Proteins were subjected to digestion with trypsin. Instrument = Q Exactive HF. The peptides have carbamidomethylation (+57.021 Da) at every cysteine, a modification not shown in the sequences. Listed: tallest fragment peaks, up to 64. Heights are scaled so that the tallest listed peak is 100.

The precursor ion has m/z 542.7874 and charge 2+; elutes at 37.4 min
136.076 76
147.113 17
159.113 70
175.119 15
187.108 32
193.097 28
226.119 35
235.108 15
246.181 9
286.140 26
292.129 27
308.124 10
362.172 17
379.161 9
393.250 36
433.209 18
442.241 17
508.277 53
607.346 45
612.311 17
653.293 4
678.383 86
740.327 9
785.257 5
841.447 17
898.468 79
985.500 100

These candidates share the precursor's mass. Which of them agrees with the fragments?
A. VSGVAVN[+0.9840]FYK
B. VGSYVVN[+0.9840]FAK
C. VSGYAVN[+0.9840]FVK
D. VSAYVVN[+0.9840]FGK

C - VSGYAVN[+0.9840]FVK. Matches (b and y ions) = 5 for A, 4 for B, 10 for C and 4 for D.

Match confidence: very high
Labelled peaks:
imm. Y	136.076
y1	147.113
a2	159.113
b2	187.108
b3-H2O	226.119
YA internal	235.108
y2	246.181
AVN[+0.9840] internal	286.140
GYA internal	292.129
SGY internal	308.124
VN[+0.9840]F internal	362.172
SGYA internal	379.161
y3	393.250
AVN[+0.9840]F internal	433.209
y4	508.277
y5	607.346
y6	678.383
y7	841.447
y8	898.468
y9	985.500